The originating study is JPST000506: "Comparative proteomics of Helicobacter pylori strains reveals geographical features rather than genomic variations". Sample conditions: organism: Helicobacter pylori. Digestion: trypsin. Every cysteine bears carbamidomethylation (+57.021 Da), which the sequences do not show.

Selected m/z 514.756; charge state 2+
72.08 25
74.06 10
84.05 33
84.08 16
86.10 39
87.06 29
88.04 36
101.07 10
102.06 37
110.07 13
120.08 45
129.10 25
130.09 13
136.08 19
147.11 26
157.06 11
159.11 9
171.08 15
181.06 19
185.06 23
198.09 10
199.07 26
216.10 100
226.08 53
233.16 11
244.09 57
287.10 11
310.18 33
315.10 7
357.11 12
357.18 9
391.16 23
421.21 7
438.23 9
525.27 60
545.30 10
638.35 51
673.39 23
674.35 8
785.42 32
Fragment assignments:
| m/z | ion |
|---|---|
| 147.11 | y1 |
| 310.18 | y2 |
| 438.23 | y3 |
| 525.27 | y4 |
| 638.35 | y5 |
| 785.42 | y6 |
| 244.09 | b2 |
| 391.16 | b3 |
| 129.10 | y1-H2O |
| 130.09 | y1-NH3 |
| 421.21 | y3-NH3 |
| 226.08 | b2-H2O |
| 87.06 | a1 |
| 216.10 | a2 |
| 84.05 | E-H2O immonium |
| 84.08 | K-NH3 immonium |
| 86.10 | L/I immonium |
| 101.07 | Q immonium |
| 102.06 | E immonium |
| 120.08 | F immonium |
| 136.08 | Y immonium |
Ranked matches:
* NEFLSQYK (0.99)
Elemental formula: C47H69N11O15
Theoretical neutral mass: 1027.4975 Da
Backbone bonds with an ion: 6 of 7
Measured neutral mass: 1027.497 Da